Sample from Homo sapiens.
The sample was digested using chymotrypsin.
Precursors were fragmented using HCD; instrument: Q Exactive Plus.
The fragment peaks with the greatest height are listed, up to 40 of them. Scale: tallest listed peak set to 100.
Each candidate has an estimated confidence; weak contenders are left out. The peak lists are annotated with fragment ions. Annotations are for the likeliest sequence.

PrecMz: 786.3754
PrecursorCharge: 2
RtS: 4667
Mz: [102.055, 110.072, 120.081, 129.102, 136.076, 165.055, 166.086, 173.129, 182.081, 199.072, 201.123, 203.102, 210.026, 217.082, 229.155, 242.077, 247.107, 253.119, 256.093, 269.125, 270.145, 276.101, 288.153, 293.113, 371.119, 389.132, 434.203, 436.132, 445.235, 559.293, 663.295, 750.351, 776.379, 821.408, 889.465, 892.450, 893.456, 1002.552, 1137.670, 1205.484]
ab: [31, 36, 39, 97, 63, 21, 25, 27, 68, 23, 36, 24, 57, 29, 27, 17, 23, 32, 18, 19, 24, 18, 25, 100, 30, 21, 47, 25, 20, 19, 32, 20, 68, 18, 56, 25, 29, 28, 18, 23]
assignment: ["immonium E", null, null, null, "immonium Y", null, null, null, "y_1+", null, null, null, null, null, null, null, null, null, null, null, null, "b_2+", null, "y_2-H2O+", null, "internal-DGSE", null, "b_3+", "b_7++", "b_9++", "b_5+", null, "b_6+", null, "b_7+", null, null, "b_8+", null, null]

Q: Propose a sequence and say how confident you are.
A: M(+15.99)QC(+57.02)KVILLDGSEY (prob. 0.99)

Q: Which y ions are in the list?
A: y1.

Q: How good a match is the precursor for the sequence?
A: Error -0.6 ppm vs. calculated m/z 786.3758.